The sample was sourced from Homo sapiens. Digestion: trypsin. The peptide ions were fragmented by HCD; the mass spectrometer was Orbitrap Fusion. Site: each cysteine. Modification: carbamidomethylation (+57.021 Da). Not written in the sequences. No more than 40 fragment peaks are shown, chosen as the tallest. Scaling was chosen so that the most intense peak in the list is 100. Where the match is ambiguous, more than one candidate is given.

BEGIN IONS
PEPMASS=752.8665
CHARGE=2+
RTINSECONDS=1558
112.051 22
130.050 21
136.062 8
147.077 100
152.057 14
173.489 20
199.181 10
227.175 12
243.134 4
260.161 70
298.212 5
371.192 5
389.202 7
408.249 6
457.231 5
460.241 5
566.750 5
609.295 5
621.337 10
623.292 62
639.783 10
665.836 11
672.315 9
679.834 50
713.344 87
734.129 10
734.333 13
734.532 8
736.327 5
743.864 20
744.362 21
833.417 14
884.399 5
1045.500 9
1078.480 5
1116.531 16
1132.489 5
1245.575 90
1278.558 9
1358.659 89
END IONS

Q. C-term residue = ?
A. Q (glutamine).

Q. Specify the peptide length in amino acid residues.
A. 14 residues.

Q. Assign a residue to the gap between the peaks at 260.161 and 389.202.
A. The spacing comes out at 129.041. That corresponds to glutamate (E), residue mass 129.043.

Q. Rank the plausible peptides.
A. LLAEGHPDPDAELQ
Match confidence: 0.99

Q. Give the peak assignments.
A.
y1-NH3: 130.050
y1: 147.077
a2: 199.181
b2: 227.175
y2-NH3: 243.134
y2: 260.161
b3: 298.212
y3-H2O: 371.192
y3: 389.202
y4: 460.241
b6: 621.337
b12++: 623.292
y12++: 639.783
y6: 672.315
b13++: 679.834
parent-H2O++: 743.864
parent-NH3++: 744.362
b8: 833.417
y8: 884.399
b10: 1045.500
y10: 1078.480
b11: 1116.531
b12: 1245.575
y12: 1278.558
b13: 1358.659

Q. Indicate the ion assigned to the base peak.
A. mz=147.077; ion=y1; description=the last residue (Q), charge 1+